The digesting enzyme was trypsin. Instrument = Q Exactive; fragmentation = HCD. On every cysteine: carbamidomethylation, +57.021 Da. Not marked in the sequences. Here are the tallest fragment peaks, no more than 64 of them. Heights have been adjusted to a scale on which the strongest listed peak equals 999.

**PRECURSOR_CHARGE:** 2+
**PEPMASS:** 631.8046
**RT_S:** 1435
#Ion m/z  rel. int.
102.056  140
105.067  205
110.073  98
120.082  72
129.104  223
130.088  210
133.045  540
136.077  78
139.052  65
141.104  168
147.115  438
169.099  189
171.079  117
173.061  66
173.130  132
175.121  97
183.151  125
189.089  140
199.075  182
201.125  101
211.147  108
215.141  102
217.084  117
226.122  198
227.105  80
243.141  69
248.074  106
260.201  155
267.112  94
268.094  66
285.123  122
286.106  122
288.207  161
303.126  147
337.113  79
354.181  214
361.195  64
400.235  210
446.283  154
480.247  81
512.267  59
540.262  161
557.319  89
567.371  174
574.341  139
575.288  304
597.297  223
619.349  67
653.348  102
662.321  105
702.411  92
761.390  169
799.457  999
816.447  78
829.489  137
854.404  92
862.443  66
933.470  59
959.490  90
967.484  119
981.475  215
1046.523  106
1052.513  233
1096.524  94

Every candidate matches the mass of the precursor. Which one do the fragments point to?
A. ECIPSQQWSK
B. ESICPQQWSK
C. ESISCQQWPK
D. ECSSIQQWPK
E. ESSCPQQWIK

The answer is E. Matched b and y ions by option: 1 for A, 3 for B, 3 for C, 2 for D and 9 for E.

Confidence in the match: 99%
Marked peaks: a1 102.056, y1-H2O 129.104, y1-NH3 130.088, imm(C(cam)) 133.045, y1 147.115, a2 189.089, b2-H2O 199.075, b2 217.084, y2 260.201, b3-H2O 286.106, int. PQQ 354.181, y6^2 400.235, y3 446.283, y7^2 480.247, int. PQQW 540.262, y4-NH3 557.319, y4 574.341, int. PQQWI 653.348, y6 799.457, y7 959.490, y8 1046.523